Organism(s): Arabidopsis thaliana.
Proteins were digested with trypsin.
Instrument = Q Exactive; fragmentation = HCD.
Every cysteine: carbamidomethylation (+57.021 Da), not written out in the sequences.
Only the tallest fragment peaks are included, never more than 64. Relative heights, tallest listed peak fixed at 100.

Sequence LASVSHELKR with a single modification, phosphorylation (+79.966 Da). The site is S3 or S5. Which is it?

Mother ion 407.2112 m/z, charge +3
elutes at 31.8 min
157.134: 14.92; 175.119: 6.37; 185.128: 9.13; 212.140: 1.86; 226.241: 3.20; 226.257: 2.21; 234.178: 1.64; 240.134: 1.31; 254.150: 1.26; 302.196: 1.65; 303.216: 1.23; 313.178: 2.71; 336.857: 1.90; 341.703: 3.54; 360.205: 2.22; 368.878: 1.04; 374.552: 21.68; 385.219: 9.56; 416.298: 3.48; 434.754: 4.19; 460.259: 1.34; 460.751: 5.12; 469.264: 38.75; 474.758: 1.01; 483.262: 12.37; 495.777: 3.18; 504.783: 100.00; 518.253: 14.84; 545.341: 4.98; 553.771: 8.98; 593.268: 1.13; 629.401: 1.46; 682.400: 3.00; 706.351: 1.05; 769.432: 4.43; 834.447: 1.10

The fragment evidence, y(6)++ at 385.219, y(7)++ at 434.754 and y(6) at 769.432, agrees with S3 but not with S5. S3 is the site: LAS(+79.97)VSHELKR.

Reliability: 0.99
Fragment ions: a(2) (157.13); y(1) (175.12); b(2) (185.13); b(3)-H3PO4 (254.15); y(2) (303.22); y(5)++ (341.70); prec-H3PO4+++ (374.55); y(6)++ (385.22); y(3) (416.30); y(7)++ (434.75); y(8)-H3PO4++ (469.26); y(9)-H3PO4++ (504.78); y(8)++ (518.25); y(4) (545.34); y(9)++ (553.77); y(5) (682.40); b(7)-H3PO4 (706.35); y(6) (769.43)